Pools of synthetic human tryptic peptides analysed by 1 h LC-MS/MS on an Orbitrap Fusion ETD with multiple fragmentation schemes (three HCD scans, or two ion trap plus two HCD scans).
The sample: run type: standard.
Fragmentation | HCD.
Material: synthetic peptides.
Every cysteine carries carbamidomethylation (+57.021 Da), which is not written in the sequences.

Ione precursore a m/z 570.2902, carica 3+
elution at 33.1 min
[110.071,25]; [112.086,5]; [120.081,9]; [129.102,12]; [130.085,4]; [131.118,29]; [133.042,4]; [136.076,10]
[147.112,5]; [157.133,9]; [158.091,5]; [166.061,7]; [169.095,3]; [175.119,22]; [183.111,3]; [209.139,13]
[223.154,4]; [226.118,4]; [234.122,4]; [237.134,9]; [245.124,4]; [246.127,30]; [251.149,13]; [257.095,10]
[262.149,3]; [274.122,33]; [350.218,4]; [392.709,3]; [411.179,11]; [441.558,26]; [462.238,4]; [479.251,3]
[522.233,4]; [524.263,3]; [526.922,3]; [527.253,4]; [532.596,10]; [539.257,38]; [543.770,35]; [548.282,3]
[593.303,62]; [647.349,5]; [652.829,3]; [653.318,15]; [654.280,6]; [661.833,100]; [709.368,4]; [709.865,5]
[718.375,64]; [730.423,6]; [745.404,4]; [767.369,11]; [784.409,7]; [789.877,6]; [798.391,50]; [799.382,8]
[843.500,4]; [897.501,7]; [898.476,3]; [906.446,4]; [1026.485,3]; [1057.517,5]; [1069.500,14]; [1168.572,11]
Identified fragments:
ion	m/z
y1+	175.119
y2+	262.149
y4+	539.257
y5+	654.280
y6+	767.369
y7++	462.238
y8++	543.770
y9++	593.303
y10++	661.833
y10+++	441.558
y11++	718.375
y11+++	479.251
y12++	798.391
y12+++	532.596
b2+	274.122
b4+	524.263
y1-NH3+	158.091
y2-NH3+	245.124
y4-NH3+	522.233
y7-NH3+	906.446
y8-NH3+	1069.500
y9-NH3+	1168.572
y10-H2O++	652.829
y10-NH3++	653.318
y11-H2O++	709.368
y11-NH3++	709.865
y12-NH3++	789.877
a2+	246.127
int(HV-CO)	209.139
int(IH-CO)	223.154
int(HV)	237.134
int(IH)	251.149
int(IHV)	350.218
int(CIH)	411.179
int(YRLD)	548.282
imm(H)	110.071
imm(R-NH3)	112.086
imm(C(cam))	133.042
imm(Y)	136.076
Peptide call: LCIHVYRLDNYSR
Conf.: very high
Modifications: only the fixed ones
Monoisotopic mass: 1707.8515 Da
Mass error: -1.6 ppm
Explained intensity: 81%
Residues whose order the peaks leave open: N10-Y11